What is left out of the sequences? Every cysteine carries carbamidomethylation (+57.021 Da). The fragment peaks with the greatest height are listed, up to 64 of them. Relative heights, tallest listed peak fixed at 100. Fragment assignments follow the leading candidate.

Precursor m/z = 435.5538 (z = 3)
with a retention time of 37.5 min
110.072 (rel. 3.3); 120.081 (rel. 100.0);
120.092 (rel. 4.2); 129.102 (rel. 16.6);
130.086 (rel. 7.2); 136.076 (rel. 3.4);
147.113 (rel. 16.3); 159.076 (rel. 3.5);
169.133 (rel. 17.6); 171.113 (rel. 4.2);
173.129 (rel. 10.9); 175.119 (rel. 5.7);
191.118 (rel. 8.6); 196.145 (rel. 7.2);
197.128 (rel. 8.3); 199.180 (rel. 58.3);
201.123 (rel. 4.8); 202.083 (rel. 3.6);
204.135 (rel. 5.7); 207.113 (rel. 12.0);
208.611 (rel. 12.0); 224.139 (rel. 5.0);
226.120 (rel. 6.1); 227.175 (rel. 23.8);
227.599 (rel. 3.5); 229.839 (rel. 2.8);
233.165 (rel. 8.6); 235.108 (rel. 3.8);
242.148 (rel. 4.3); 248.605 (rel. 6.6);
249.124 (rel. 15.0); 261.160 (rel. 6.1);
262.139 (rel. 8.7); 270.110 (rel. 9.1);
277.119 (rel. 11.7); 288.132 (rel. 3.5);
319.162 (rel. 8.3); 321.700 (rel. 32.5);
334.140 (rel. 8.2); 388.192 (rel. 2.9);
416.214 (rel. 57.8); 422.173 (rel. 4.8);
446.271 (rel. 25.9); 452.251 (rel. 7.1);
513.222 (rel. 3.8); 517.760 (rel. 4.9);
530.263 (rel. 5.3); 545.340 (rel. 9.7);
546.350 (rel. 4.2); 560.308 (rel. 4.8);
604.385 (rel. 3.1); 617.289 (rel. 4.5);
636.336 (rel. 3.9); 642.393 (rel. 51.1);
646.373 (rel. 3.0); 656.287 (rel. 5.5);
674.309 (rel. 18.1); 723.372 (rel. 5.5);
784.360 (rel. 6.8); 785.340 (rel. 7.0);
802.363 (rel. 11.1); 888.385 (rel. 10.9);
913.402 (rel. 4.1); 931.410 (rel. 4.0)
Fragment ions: 147.113 [y1 +K], 262.139 [y2 +D], 319.162 [y3 +G], 416.214 [y4 +P], 208.611 [y4^2+], 617.289 [y6 +SN], 674.309 [y7 +G], 802.363 [y9 +GA], 931.410 [y10 +E], 227.175 [b2 +LL], 560.308 [b5 +FEG], 129.102 [y1-18], 130.086 [y1-17], 784.360 [y9-18], 785.340 [y9-17], 913.402 [y10-18], 199.180 [a2], 202.083 [internal SN], 233.165 [internal LF-28], 249.124 [internal FE-28], 261.160 [internal LF], 270.110 [internal PGD], 277.119 [internal FE], 334.140 [internal FEG], 120.081 [imm F]
Assignment: LLFEGAGSNPGDK 99%
Modifications: none
Calculated monoisotopic mass: 1303.6408 Da
Intensity explained: 58%
Measured neutral mass: 1303.640 Da

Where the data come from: Species in the dataset: Homo sapiens and Mus musculus. Experimental condition: strain: C57BL/6; material: cerebellum; genotype: wild type; extract: whole tissue lysate (8 M urea); method: Orbitrap Exploris 480. Protease for the digest: trypsin. Spectra were acquired by HCD fragmentation.